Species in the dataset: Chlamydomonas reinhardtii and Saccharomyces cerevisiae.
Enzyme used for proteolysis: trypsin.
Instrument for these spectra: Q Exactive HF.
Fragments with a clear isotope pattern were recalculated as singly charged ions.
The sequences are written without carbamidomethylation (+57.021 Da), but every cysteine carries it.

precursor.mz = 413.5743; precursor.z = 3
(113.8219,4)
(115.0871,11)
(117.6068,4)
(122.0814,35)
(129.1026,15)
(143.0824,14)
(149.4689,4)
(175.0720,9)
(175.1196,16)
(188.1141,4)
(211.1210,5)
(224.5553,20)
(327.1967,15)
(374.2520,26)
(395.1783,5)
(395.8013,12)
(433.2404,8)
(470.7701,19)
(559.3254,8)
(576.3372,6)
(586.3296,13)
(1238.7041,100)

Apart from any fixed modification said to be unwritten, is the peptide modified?
No.

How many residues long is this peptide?
11 residues.

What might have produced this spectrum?
AARPTRPDKAR - secure

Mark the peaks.
175.12 y1 +R; 374.25 y3 +KA; 586.33 y5 +PD; 470.77 y8²⁺ +PTR; 143.08 b2 +AA; 327.20 b6²⁺; 433.24 b8²⁺ +PD; 115.09 a2; 1238.70 precursor

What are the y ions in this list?
y1, y3, y5 and y8.

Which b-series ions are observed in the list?
b2, b6 and b8.

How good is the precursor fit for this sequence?
Compared with the calculated m/z (413.5741), the error amounts to +0.6 ppm.

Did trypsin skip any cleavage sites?
Number missed: 1, directly after K9.